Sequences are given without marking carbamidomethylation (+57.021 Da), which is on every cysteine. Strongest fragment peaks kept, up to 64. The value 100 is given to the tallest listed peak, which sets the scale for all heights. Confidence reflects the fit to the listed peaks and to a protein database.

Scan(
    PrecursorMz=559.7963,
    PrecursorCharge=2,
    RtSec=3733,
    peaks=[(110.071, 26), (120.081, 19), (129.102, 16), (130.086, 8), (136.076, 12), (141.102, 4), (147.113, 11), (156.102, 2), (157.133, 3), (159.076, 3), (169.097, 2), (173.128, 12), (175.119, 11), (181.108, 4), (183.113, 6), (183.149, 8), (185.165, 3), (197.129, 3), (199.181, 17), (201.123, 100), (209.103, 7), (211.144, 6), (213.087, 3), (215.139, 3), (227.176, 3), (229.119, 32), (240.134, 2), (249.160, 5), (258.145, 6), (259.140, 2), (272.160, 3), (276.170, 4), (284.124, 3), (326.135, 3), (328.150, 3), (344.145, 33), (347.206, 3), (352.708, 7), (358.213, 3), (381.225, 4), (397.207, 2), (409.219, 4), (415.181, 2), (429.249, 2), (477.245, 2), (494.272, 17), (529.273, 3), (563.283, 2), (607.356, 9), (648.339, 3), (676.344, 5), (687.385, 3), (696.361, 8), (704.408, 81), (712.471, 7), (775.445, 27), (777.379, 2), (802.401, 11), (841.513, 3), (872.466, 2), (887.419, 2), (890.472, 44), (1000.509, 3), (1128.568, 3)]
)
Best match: DLDAPIFATR, confident, 99%
Chemical formula: C50H79N13O16; Calculated monoisotopic mass: 1117.5768 Da; Intensity explained: 66%; Cleavages seen: 8 of 9; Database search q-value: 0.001
Fragment assignments: 201.12 a2+; 704.41 y6+; 890.47 y8+; 344.15 b3+; 229.12 b2+; 775.45 y7+; 120.08 imm(F); 494.27 y4+; 175.12 y1+; 607.36 y5+; 183.15 int PI-CO; 352.71 y6++; 211.14 int PI; 276.17 y2+; 141.10 int AP-CO; 347.21 y3+; 284.12 int DAP; 687.39 y6-NH3+; 358.21 int PIF; 326.14 b3-H2O+; 477.25 y4-NH3+; 397.21 int LDAP; 415.18 b4+; 872.47 y8-H2O+; 429.25 int APIF; 169.10 int AP; 259.14 y2-NH3+

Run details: Enzyme: trypsin. Precursors were fragmented using HCD; instrument: Orbitrap Exploris 480.